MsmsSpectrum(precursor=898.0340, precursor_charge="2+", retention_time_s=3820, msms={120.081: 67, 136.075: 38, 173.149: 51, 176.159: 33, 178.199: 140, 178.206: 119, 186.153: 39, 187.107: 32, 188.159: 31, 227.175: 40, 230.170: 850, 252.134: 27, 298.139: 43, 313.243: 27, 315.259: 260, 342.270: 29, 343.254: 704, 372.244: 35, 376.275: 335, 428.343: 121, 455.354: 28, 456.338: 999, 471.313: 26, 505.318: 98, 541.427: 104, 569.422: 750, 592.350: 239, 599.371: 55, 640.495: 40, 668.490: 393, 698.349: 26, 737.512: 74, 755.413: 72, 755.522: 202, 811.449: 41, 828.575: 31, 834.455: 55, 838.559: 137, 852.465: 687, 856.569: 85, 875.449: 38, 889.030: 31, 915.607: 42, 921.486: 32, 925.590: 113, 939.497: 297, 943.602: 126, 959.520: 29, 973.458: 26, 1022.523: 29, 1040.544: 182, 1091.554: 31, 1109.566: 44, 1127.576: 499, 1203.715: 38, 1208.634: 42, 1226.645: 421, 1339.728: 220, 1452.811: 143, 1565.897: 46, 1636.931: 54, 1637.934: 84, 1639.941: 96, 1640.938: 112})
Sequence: (+229.16)-LLIVSTSPYSEK(+229.16)
Confidence: 0.99
Lower-ranked matches: nothing close
Calculated mass: 1794.0544 Da
Explained intensity: 86%
Observed mass: 1794.053 Da
Marked peaks: 136.075 is immonium Y | 187.107 is int(VS) | 227.175 is int(LI) | 230.170 is tag ion | 315.259 is a1 | 343.254 is b1 | 376.275 is y1 | 428.343 is a2 | 456.338 is b2 | 505.318 is y2 | 541.427 is a3 | 569.422 is b3 | 592.350 is y3 | 640.495 is a4 | 668.490 is b4 | 737.512 is b5-H2O | 755.413 is y4 | 755.522 is b5 | 828.575 is a6 | 834.455 is y5-H2O | 838.559 is b6-H2O | 852.465 is y5 | 856.569 is b6 | 889.030 is precursor-H2O^2 | 915.607 is a7 | 921.486 is y6-H2O | 925.590 is b7-H2O | 939.497 is y6 | 943.602 is b7 | 1040.544 is y7 | 1109.566 is y8-H2O | 1127.576 is y8 | 1203.715 is b9 | 1208.634 is y9-H2O | 1226.645 is y9 | 1339.728 is y10 | 1452.811 is y11

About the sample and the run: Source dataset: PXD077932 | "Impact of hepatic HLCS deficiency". Organism(s): Mus musculus. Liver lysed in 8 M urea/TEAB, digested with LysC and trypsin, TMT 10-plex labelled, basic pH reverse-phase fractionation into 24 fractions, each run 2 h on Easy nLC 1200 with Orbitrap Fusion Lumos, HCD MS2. Recorded for this sample: run type: fraction series; material: liver; genotype: Hlcs floxed; time: 24 h fasted; tmt mix: eGFP-injected control and iCre-injected Hlcs liver knockout; fraction: 24. The peptides come from proteins digested with trypsin. Precursors were fragmented using HCD; instrument: Orbitrap Fusion Lumos.